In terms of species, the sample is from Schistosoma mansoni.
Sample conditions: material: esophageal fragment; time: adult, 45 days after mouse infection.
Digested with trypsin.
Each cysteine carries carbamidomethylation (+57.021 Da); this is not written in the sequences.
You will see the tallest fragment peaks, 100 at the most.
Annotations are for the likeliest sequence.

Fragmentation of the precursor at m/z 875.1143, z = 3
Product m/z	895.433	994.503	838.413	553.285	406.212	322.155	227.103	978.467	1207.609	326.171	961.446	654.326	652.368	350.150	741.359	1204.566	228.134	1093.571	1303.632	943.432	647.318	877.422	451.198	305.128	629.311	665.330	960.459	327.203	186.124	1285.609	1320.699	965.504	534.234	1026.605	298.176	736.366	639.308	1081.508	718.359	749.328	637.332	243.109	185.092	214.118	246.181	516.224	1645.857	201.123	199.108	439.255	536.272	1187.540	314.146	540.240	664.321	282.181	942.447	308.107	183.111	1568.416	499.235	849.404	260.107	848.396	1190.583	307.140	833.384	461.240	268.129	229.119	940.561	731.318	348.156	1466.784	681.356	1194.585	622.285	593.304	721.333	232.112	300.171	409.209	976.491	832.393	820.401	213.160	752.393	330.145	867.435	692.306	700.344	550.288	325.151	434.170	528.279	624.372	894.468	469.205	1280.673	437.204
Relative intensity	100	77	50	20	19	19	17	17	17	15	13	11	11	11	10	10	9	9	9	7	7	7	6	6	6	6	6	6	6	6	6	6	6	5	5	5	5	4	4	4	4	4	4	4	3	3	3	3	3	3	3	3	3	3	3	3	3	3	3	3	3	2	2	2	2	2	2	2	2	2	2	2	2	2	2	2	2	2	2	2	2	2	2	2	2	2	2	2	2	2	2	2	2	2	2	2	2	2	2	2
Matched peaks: {"185.09": "int(PS)", "186.12": "int(NV-CO)", "199.11": "int(PE-CO)", "201.12": "int(EV-CO)", "213.16": "int(VL)", "214.12": "int(NV)", "227.10": "int(PE)", "228.13": "int(LN)", "229.12": "int(EV)", "232.11": "int(CV-CO)", "243.11": "int(NQ)", "246.18": "y2", "260.11": "int(CV)", "308.11": "int(FC)", "314.15": "int(ANQ)", "322.16": "a2", "326.17": "int(PEV)", "327.20": "int(VLN)", "350.15": "b2", "406.21": "y3", "439.26": "int(PEVL)", "451.20": "b3", "469.21": "int(NQPE)", "534.23": "b4-H2O", "553.29": "y4", "637.33": "a5", "647.32": "b5-H2O", "652.37": "int(PEVLNV)", "654.33": "y5", "665.33": "b5", "692.31": "int(PSTFCV)", "718.36": "b6-H2O", "736.37": "b6", "741.36": "y6", "820.40": "y7-H2O", "832.39": "b7-H2O", "833.38": "b7-NH3", "838.41": "y7", "877.42": "y8-H2O", "895.43": "y8", "960.46": "b8-H2O", "961.45": "b8-NH3", "976.49": "y9-H2O", "978.47": "b8", "994.50": "y9", "1093.57": "y10", "1187.54": "b10-NH3", "1190.58": "y11-NH3", "1204.57": "b10", "1207.61": "y11", "1303.63": "b11", "1320.70": "y12", "1645.86": "y15"}
ID: WYTTIANQPEVLNVVGPSTFCVK
Chance of being right: 99%
Could also be: none close
Formula: C120H183N29O35S
Monoisotopic mass: 2622.3152 Da
Mass error: +2.2 ppm
Share of listed intensity explained: 81%
Backbone bonds with an ion: 17 of 22
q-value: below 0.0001
Protein match: Elongation factor 1-gamma, putative (G4LXB1)
Location: 185-207
Protein's organism: Schistosoma mansoni